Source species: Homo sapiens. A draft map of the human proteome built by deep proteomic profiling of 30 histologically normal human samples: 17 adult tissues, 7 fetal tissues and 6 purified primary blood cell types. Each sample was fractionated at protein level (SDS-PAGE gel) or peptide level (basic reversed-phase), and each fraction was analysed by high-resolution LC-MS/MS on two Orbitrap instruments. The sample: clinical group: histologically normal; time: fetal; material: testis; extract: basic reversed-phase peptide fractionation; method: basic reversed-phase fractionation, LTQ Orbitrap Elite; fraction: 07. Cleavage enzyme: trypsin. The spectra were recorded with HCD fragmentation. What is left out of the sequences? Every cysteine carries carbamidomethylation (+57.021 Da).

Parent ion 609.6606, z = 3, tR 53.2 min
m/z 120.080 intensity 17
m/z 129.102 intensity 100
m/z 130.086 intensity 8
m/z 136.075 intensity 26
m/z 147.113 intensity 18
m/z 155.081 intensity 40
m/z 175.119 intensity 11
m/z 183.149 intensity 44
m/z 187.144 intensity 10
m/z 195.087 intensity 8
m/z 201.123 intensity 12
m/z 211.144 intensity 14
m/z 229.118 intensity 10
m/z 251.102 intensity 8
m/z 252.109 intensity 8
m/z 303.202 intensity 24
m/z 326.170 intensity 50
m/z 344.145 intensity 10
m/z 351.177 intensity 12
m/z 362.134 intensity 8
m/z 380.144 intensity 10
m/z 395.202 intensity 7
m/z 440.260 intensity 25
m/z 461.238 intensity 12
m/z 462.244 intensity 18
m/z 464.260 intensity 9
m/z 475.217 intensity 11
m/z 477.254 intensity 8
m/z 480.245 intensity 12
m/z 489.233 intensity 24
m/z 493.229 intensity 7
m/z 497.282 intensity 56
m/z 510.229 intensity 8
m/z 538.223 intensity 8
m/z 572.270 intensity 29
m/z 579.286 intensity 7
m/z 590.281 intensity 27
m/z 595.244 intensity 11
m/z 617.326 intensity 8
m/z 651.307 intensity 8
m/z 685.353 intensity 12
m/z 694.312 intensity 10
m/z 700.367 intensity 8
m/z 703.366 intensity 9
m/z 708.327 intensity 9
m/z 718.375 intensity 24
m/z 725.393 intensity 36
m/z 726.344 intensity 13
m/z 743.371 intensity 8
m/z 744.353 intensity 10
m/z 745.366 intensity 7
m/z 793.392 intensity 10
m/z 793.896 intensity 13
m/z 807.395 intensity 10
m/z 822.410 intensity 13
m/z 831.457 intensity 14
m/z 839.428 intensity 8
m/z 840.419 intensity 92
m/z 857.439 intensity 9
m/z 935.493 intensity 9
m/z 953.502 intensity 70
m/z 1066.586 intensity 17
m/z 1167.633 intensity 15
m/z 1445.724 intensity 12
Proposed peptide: [Carbamyl]-KPIDYTILDDIGHGVK - confident
Modifications: carbamylation on the N-terminus | Molecular formula: C82H131N21O26 | Calculated mass: 1825.9574 Da | Precursor error: +1.4 ppm | Explained intensity: 66% | Source protein: Abl interactor 2 (ABI2, Q9NYB9) | Residues: 139-154 | Observed mass: 1825.960 Da | Order taken from the database: K1-I3, D4-Y5, D10-G12, G14-V15
Annotated peaks:
147.11,y1
303.20,y3
440.26,y4
725.39,y7
840.42,y8
953.50,y9
477.25,y9++
1066.59,y10
1167.63,y11
1445.72,y13
129.10,y1-H2O
130.09,y1-NH3
822.41,y8-H2O
935.49,y9-H2O
480.25,b4-NH3
743.37,b6-H2O
744.35,b6-NH3
857.44,b7-NH3
685.35,b12-H2O++
183.15,internal PI-CO
195.09,internal GH
201.12,internal ID-CO
211.14,internal PI
229.12,internal ID
252.11,internal GHG
326.17,internal PID
344.15,internal LDD
351.18,internal GHGV
362.13,internal DYT-H2O
380.14,internal DYT
489.23,internal PIDY
493.23,internal IDYT
590.28,internal PIDYT
703.37,internal PIDYTI
136.08,immonium Y